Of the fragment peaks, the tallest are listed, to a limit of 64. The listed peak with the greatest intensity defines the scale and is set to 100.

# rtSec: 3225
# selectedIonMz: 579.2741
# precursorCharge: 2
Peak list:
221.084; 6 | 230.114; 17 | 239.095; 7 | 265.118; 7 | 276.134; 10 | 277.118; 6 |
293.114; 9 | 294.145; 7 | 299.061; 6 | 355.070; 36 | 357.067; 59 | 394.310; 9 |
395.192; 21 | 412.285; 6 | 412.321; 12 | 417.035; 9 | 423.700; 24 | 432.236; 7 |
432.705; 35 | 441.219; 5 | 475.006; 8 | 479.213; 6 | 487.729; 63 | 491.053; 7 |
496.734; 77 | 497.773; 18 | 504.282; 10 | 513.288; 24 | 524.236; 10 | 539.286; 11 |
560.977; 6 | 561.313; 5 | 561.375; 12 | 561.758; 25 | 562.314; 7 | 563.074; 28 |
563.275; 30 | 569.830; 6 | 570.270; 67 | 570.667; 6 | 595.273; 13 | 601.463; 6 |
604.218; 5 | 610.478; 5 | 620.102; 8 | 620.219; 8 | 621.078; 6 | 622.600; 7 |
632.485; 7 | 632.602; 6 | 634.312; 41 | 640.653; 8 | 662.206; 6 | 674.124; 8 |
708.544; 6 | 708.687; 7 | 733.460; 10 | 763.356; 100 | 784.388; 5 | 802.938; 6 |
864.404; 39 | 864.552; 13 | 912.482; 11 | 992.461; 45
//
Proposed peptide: RQFMAETQF
Assignment confidence: secure
Monoisotopic mass: 1156.5335 Da
Precursor mass error: +0.1 ppm
Intensity explained: 56%
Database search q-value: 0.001
Peak identities: {"230.114": "int. TQ", "276.134": "y2-H2O", "277.118": "y2-NH3", "294.145": "y2", "395.192": "y3", "423.700": "b7-H2O^2", "432.236": "b3", "432.705": "b7^2", "487.729": "b8-H2O^2", "496.734": "b8^2", "524.236": "y4", "563.275": "b4", "570.270": "p-H2O^2", "595.273": "y5", "634.312": "b5", "763.356": "b6", "864.404": "b7", "992.461": "b8"}

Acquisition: Origin (species): Homo sapiens. Sample details: material: kidney tumor tissue; clinical group: clear cell renal cell carcinoma. Proteolytic digestion was not part of the sample preparation. The spectra come from LTQ Orbitrap, and fragmentation was by CID.